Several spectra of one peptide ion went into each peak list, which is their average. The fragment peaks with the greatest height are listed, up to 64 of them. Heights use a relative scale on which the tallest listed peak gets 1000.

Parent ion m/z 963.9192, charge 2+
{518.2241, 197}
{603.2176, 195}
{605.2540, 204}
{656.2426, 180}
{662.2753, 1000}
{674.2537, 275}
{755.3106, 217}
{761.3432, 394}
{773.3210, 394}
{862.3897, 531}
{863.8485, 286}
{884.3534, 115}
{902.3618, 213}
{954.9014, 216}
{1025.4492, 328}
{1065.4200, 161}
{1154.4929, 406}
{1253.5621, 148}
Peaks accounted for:
518.2241	y5
603.2176	b6
605.2540	y6
656.2426	b7-18
662.2753	y7
674.2537	b7
755.3106	b8-18
761.3432	y8
773.3210	b8
862.3897	y9
863.8485	y17^2+
884.3534	b9-18
902.3618	b9
954.9014	p-18^2+
1025.4492	y10
1065.4200	b10
1154.4929	y11
1253.5621	y12
Assignment: SLN(deam)DGDAVEYTVGSGNDGR
Confidence in the match: high
Modifications: deamidation on N3
Share of listed intensity explained: 100%

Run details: Sample species: Zea mays. Fragmentation method: CID.